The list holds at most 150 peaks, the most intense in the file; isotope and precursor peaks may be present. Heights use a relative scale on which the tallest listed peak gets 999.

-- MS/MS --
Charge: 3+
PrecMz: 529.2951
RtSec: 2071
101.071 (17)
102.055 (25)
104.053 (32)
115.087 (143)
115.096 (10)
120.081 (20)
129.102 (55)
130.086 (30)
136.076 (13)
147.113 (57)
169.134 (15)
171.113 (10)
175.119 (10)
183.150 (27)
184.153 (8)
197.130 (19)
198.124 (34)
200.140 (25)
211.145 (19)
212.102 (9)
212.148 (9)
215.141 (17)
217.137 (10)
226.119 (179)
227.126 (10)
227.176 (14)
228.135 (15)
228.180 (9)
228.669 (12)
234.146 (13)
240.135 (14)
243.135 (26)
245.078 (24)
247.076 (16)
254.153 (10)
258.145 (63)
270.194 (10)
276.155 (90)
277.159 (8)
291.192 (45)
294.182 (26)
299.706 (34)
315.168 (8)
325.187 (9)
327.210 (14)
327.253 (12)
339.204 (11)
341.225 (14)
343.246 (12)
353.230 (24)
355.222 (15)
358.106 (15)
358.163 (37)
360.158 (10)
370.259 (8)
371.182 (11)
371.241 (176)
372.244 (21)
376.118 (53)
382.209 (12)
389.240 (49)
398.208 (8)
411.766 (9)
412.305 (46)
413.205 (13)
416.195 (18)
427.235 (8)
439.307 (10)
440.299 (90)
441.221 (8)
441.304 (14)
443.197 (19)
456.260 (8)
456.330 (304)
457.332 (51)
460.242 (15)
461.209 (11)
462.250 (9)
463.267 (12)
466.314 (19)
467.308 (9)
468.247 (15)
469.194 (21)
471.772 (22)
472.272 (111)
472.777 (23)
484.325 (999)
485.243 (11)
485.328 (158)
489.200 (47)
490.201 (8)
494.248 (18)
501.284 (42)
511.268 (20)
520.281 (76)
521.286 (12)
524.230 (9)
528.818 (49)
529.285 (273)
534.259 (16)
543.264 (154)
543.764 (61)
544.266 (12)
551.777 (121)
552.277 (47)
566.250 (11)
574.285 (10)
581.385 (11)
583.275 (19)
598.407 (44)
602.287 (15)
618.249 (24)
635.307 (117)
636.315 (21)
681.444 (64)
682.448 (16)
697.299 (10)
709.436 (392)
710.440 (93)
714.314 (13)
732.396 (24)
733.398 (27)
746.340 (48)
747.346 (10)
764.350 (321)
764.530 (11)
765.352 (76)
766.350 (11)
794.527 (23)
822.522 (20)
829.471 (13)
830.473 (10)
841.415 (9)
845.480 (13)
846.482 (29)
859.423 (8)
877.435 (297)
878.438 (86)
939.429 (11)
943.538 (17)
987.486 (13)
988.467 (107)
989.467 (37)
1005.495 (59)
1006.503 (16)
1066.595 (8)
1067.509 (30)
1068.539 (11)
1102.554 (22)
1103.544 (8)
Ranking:
* RLTIPQIEDMIEK, probability 99%
Elemental formula: C69H120N18O22S
Mass error: +5.6 ppm
Share of listed intensity explained: 75%
Bond coverage: 11 of 12
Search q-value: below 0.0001
From protein: Acetylglutamate kinase (argB, Q6M154)
Protein's organism: Methanococcus maripaludis
Neutral mass: 1584.863 Da
Fragment ions:
* 101.07 = immonium Q
* 102.06 = immonium E
* 104.05 = immonium M
* 129.10 = y1-H2O
* 130.09 = y1-NH3
* 147.11 = y1
* 183.15 = int(IP-CO)
* 184.15 = int(IP-CO) 13C
* 197.13 = int(LT-H2O)
* 198.12 = int(PQ-CO)
* 211.15 = int(IP)
* 215.14 = int(LT)
* 226.12 = int(PQ)
* 243.14 = int(IE)
* 245.08 = int(ED)
* 247.08 = int(DM)
* 258.15 = y2-H2O
* 270.19 = b2
* 276.16 = y2
* 277.16 = y2 13C
* 291.19 = b5++
* 339.20 = int(IPQ)
* 343.25 = a3
* 353.23 = b3-H2O
* 355.22 = b6++
* 358.11 = int(EDM-H2O)
* 358.16 = int(IED)
* 360.16 = int(DMI)
* 371.24 = b3
* 372.24 = b3 13C
* 376.12 = int(EDM)
* 389.24 = y3
* 411.77 = b7++
* 456.33 = a4
* 457.33 = a4 13C
* 466.31 = b4-H2O
* 468.25 = int(PQIE)
* 484.33 = b4
* 485.33 = b4 13C
* 489.20 = int(IEDM)
* 490.20 = int(IEDM) 13C
* 494.25 = y8-H2O++
* 520.28 = y4
* 521.29 = y4 13C
* 543.26 = y9-NH3++
* 543.76 = y9-NH3++ 13C
* 544.27 = y9-NH3++ 13C2
* 551.78 = y9++
* 552.28 = y9++ 13C
* 583.28 = int(PQIED)
* 635.31 = y5
* 636.32 = y5 13C
* 681.44 = a6
* 682.45 = a6 13C
* 709.44 = b6
* 710.44 = b6 13C
* 714.31 = int(PQIEDM)
* 746.34 = y6-H2O
* 747.35 = y6-H2O 13C
* 764.35 = y6
* 765.35 = y6 13C
* 766.35 = y6 13C2
* 794.53 = a7
* 822.52 = b7
* 859.42 = y7-H2O
* 877.44 = y7
* 878.44 = y7 13C
* 987.49 = y8-H2O
* 988.47 = y8-NH3
* 989.47 = y8-NH3 13C
* 1005.50 = y8
* 1006.50 = y8 13C
* 1066.60 = b9
* 1102.55 = y9

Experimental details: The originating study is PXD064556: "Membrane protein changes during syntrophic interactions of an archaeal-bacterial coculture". Species listed for the study: Nitratidesulfovibrio vulgaris str. Hildenborough and Methanococcus maripaludis S2. Sample details: treatment: monoculture; material: whole cells; medium: CCMA medium, anaerobic, 37 °C; time: stationary phase. Digestion protease: trypsin. Note that the data were acquired on Orbitrap Exploris 480 with HCD fragmentation.